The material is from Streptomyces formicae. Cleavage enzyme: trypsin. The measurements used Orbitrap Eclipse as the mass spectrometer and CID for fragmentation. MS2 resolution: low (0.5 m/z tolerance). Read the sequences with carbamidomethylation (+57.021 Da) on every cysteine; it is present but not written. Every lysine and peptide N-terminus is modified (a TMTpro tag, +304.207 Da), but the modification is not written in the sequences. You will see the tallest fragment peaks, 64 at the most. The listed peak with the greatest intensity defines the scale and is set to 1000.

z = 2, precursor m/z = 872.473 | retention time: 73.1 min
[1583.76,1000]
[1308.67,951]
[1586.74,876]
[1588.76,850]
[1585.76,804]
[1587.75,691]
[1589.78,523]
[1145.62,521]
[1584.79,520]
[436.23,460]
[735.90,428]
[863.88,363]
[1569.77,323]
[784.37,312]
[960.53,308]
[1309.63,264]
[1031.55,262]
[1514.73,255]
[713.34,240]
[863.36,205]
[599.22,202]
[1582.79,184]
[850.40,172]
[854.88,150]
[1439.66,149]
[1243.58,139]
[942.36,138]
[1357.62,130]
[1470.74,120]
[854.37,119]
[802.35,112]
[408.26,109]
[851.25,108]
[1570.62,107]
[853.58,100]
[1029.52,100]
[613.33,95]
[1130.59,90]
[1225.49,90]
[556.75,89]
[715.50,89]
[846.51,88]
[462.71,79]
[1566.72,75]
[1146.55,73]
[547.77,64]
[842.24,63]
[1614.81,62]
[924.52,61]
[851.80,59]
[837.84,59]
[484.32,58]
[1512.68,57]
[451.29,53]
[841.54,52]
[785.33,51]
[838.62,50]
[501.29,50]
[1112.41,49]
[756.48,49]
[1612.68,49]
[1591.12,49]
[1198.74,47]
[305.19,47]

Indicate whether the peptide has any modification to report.
No, nothing to report.

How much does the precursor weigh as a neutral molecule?
Neutral mass: 1742.931 Da; formula: (m/z − 1.00728) × 2.

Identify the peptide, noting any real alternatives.
1) MYNASASTLNLVR (0.99)

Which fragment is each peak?
408.26 is a1, 436.23 is b1, 484.32 is y4-NH3, 501.29 is y4, 599.22 is b2, 713.34 is b3, 715.50 is y6, 756.48 is a4, 784.37 is b4, 785.33 is b4 isotope, 802.35 is y7, 854.37 is b5-NH3, 863.88 is prec-H2O++, 924.52 is b6-H2O, 942.36 is b6, 960.53 is y9, 1029.52 is b7, 1031.55 is y10, 1112.41 is b8-H2O, 1130.59 is b8, 1145.62 is y11, 1146.55 is y11 isotope, 1243.58 is b9, 1308.67 is y12, 1309.63 is y12 isotope, 1357.62 is b10, 1470.74 is b11, 1569.77 is b12, 1570.62 is b12 isotope

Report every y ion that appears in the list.
y4, y6, y7, y9, y10, y11 and y12.